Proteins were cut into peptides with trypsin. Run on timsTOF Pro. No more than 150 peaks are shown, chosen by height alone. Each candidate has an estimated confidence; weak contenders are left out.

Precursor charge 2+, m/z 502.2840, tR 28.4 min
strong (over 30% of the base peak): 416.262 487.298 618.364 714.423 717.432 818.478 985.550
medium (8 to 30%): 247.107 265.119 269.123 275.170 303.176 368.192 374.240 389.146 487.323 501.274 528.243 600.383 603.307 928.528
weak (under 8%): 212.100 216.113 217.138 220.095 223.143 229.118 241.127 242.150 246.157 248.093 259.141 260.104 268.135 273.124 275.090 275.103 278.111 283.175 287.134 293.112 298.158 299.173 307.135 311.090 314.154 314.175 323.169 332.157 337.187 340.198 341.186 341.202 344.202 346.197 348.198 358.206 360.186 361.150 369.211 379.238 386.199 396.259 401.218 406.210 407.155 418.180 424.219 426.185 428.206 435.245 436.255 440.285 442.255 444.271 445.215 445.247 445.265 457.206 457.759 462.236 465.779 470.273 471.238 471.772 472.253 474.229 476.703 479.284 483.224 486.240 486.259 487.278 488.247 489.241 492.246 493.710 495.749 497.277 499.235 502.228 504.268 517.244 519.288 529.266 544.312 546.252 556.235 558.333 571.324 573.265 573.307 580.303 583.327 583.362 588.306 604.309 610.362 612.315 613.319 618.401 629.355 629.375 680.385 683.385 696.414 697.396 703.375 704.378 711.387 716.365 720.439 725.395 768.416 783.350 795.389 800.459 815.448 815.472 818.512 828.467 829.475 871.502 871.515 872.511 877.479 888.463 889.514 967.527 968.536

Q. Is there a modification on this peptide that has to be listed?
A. None to report.

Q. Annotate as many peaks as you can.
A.
y3: 275.170
y4: 374.240
y5: 487.323
y6: 618.364
y7: 717.432
y8: 818.478
y9: 889.514
y9²⁺: 445.265
b4: 287.134
b5: 386.199
b6: 517.244
y8-H2O: 800.459
y9-H2O: 871.502
y9-H2O²⁺: 436.255
y10-H2O: 928.528
b4-H2O: 269.123
b5-H2O: 368.192
b6-H2O: 499.235
b7-H2O: 612.315
b8-H2O: 711.387
a4: 259.141
a5: 358.206
internal-VML: 344.202
internal-MLVG: 401.218
internal-TVML: 445.247
b7-H2O isotope: 613.319
y9-H2O isotope: 872.511

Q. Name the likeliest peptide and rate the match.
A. GGATVMLVGAK
Chance of being right: 99%

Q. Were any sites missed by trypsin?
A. Missed sites: 0.

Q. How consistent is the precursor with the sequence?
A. Calculation gives m/z 502.2839, hence an error of +0.2 ppm.